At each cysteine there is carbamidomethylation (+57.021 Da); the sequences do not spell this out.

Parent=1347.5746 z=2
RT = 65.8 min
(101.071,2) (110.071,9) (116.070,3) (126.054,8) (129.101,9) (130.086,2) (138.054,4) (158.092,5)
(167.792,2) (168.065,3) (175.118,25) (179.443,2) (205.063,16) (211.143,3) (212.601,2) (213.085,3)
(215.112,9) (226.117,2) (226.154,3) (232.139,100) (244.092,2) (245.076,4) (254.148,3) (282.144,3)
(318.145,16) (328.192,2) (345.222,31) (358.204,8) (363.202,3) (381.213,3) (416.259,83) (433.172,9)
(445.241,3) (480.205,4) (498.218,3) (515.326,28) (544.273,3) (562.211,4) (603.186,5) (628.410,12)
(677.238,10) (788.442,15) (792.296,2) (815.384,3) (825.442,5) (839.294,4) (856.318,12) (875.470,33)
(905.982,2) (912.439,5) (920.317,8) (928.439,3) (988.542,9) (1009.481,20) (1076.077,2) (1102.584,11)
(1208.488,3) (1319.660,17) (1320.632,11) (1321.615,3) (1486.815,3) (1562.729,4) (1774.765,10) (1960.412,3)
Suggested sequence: M[Oxidation]GLDEDNEPDNEGCNLSCLVAIGR
Certainty: almost certain
PTMs: oxidation on M1; Calculated monoisotopic mass: 2693.1367 Da; Cleavages seen: 18 of 23; Protein: Basic helix-loop-helix ARNT-like protein 1 (BMAL1, O00327); Species: Homo sapiens; Measured neutral mass: 2693.135 Da
Peak assignments: y1-NH3 = 158.09, y1 = 175.12, b2 = 205.06, PD internal = 213.09, y2-NH3 = 215.11, y2 = 232.14, NE internal = 244.09, DE internal = 245.08, b3-CH4SO = 254.15, b3 = 318.15, y3-NH3 = 328.19, y3 = 345.22, y4 = 416.26, b4 = 433.17, b5-CH4SO = 498.22, y5 = 515.33, b5 = 562.21, y6 = 628.41, b6 = 677.24, y7 = 788.44, y8 = 875.47, b8 = 920.32, y9 = 988.54, y10 = 1102.58, y12 = 1319.66, y14 = 1562.73

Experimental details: This one is from Homo sapiens. The proteins underwent trypsin digestion. Peptides were fragmented with HCD and the spectra were recorded on Q Exactive.